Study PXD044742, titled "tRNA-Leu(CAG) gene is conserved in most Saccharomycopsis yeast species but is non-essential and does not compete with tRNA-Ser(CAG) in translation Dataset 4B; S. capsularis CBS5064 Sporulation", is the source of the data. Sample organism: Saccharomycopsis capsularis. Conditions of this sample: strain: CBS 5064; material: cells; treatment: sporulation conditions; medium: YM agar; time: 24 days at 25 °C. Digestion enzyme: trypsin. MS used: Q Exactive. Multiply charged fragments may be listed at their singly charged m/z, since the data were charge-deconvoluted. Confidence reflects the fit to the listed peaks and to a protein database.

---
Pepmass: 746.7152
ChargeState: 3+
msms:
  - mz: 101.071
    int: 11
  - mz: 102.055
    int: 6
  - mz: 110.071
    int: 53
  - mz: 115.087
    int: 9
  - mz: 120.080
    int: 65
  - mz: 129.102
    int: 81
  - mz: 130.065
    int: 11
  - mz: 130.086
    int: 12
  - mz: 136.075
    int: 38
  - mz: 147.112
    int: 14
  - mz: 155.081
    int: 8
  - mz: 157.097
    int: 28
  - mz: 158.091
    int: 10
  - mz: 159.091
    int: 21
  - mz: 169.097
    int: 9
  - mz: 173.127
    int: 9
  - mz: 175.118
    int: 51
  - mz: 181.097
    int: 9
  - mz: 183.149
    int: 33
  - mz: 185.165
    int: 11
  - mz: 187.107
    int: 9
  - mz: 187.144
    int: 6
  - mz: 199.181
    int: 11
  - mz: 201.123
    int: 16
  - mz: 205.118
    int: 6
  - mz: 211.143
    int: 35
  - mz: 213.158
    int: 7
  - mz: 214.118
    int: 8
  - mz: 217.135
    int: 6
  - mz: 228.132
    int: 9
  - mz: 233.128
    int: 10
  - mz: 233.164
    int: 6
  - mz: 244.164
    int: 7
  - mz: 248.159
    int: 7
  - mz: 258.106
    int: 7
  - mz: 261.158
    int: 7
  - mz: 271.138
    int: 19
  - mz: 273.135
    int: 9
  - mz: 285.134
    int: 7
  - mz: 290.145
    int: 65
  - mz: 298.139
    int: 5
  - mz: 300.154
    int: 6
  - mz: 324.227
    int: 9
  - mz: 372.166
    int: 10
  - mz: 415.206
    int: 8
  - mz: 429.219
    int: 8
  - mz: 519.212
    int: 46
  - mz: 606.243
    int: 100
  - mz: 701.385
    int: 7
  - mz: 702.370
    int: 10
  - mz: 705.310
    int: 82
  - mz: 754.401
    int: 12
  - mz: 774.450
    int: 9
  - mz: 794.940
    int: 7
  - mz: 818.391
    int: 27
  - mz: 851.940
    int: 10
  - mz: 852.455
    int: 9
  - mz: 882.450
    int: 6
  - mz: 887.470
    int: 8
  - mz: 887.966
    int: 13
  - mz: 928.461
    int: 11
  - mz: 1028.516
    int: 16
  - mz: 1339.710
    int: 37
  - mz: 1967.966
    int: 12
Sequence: GVNWASFHPTLPLIVSGGDDR
Estimated confidence: good
PTMs: none | Elemental formula: C101H152N28O30 | Calculated monoisotopic mass: 2237.1229 Da | Mass error: +0.4 ppm | From protein: Coatomer subunit alpha (DASC09_006760, A0AAV5QF46) | Residues the ladder does not order: G1-V2, W4-H8, P9-L11, P12-L13, G17-D19
Fragment matches:
110.071: imm. H
120.080: imm. F
129.102: a(2)
157.097: b(2)
158.091: y(1)-NH3
159.091: imm. W
169.097: int(VS-H2O)
175.118: y(1)
183.149: int(LP-CO)
185.165: int(IV-CO)
187.107: int(VS)
211.143: int(LP)
213.158: int(IV)
214.118: int(VN)
271.138: b(3)
285.134: int(FH)
290.145: y(2)
324.227: int(LPL)
372.166: int(NWA)
519.212: y(5)
606.243: y(6)
705.310: y(7)
818.391: y(8)
851.940: b(16)-NH3²⁺
882.450: y(17)-H2O²⁺
1028.516: y(10)
1339.710: y(13)
1967.966: y(18)